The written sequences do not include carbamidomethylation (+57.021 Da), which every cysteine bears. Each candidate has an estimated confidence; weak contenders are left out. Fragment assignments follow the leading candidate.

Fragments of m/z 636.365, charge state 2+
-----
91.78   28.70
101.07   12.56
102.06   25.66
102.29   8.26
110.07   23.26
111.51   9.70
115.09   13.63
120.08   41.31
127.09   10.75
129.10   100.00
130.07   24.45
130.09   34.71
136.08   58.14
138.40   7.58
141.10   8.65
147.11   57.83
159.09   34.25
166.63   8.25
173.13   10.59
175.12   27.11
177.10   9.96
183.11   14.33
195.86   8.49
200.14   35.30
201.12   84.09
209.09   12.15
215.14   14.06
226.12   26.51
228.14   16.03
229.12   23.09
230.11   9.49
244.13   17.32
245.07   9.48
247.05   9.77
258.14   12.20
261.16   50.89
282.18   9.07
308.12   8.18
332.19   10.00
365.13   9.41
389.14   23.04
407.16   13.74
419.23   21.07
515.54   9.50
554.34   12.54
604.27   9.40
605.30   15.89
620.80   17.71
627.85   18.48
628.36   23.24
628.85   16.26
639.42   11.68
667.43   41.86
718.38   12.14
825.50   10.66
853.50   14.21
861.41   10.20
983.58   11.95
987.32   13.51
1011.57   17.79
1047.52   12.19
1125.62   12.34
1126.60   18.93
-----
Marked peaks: y1 (147.11), y2 (261.16), y3 (332.19), y4 (419.23), y5 (605.30), y6 (718.38), b5 (554.34), b6 (667.43), b7 (853.50), b9 (1011.57), b10 (1125.62), y1-H2O (129.10), y1-NH3 (130.09), y2-NH3 (244.13), a9 (983.58), p-NH3 2+ (627.85), Q immonium (101.07), W immonium (159.09), p-NH3 2+ iso1 (628.36)
Potential peptides:
  RGQVLLWSANK | 99%
Modified residues: none
Formula: C57H94N18O15
Monoisotopic mass: 1270.7146 Da
Explained intensity: 40%
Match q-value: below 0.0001
Protein: Rod cGMP-specific 3',5'-cyclic phosphodiesterase subunit beta (Pde6b, P23440)
Protein's organism: Mus musculus

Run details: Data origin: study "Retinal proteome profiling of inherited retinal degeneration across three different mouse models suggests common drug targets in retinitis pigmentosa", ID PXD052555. The sample was prepared from Mus musculus. Sample details: material: retina; genotype: wild type; health: healthy; time: postnatal day 38; setting: dark rearing to postnatal day 28, then cyclic light rearing for 9 days; sex: female. The digesting enzyme was trypsin. Acquisition: HCD on Q Exactive.